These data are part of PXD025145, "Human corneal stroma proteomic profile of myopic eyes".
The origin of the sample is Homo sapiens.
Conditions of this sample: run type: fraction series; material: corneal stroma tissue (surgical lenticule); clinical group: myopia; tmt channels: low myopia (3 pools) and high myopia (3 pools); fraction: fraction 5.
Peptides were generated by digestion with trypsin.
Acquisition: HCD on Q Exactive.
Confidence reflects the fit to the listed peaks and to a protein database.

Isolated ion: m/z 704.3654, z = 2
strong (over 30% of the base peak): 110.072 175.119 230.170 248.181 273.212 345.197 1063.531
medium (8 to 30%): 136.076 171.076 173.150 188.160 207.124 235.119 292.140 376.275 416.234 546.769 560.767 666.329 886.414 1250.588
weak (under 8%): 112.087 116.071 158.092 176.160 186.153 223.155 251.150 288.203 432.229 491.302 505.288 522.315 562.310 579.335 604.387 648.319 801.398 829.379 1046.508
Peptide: [+229.1629]-DSFSYGPHLR (confident, 99%)
PTMs: a TMT 6/10/11-plex tag on the N-terminus
Formula: C61[13C]4H95N16[15N]O18
Mass error: +1.2 ppm
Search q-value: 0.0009
Source protein: Keratocan (KERA, O60938)
Protein positions: 314-323
Fragment annotation:
110.072	imm(H)
112.087	imm(R-NH3)
136.076	imm(Y)
158.092	y1-NH3
175.119	y1
207.124	PH-CO internal
223.155	HL-CO internal
230.170	whole tag
235.119	PH internal
251.150	HL internal
288.203	y2
292.140	GPH internal
345.197	b1
432.229	b2
505.288	y4-NH3
522.315	y4
560.767	b8^2+
562.310	y5-NH3
579.335	y5
648.319	b4-H2O
666.329	b4
886.414	b6
1046.508	y9-NH3
1063.531	y9